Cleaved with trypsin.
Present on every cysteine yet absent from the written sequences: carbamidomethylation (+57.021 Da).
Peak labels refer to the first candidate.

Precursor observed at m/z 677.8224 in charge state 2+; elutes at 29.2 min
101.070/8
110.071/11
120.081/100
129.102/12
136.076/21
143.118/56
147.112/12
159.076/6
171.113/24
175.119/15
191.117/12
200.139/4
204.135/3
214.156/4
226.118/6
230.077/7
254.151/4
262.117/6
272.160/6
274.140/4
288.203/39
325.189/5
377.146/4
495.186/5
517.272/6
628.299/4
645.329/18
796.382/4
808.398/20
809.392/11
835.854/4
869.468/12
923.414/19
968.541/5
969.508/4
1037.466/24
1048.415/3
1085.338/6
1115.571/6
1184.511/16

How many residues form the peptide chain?
Residue count: 11.

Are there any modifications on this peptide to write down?
No.

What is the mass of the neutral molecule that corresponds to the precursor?
The m/z less the proton mass (1.00728), all multiplied by 2, is 1353.630 Da.

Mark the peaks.
- 175.12: y1
- 288.20: y2
- 517.27: y4
- 645.33: y5
- 808.40: y6
- 923.41: y7
- 1037.47: y8
- 1184.51: y9
- 628.30: y10^2
- 171.11: b2
- 143.12: a2
- 230.08: ND internal
- 262.12: FN internal
- 377.15: FND internal
- 101.07: immonium Q
- 120.08: immonium F
- 136.08: immonium Y

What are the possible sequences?
VAFNDYQNDLR [99%]

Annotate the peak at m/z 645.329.
What appears at m/z 645.329 is y5, namely the last 5 residues (QNDLR), charge 1+.

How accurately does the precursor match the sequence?
By calculation the m/z is 677.8229, which means an error of -0.8 ppm.

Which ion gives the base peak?
mz=120.081; ion=immonium F; description=the immonium ion of phenylalanine

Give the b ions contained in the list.
b2.